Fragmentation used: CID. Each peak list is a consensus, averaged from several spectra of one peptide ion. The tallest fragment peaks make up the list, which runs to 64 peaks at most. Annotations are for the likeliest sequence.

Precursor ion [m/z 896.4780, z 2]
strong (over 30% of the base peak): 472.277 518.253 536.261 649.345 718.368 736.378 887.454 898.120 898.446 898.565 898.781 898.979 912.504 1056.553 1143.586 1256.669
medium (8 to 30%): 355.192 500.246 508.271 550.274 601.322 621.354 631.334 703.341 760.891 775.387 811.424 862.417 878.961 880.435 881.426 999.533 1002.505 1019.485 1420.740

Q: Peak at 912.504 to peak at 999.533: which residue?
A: Delta = 87.029; match: serine (S) (residue mass 87.032).

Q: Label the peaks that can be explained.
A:
y4: 472.277
y5: 601.322
y8: 912.504
y9: 999.533
y10: 1056.553
y11: 1143.586
y12: 1256.669
y14²⁺: 760.891
y15²⁺: 811.424
b5: 536.261
b6: 649.345
b7: 736.378
b9: 880.435
b4-H2O: 355.192
b5-H2O: 518.253
b6-H2O: 631.334
b7-H2O: 718.368
b8-H2O: 775.387
b9-H2O: 862.417
a5: 508.271
a6: 621.354
parent-H2O²⁺: 887.454
b9 iso1: 881.426

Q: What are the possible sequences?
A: AVTTYLSGSPTLESPIR 99%

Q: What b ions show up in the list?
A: b5, b6, b7 and b9.

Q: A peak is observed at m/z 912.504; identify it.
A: At m/z 912.504: y8, corresponding to the last 8 residues (PTLESPIR), charge 1+.

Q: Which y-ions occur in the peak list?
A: y4, y5, y8, y9, y10, y11, y12, y14 and y15.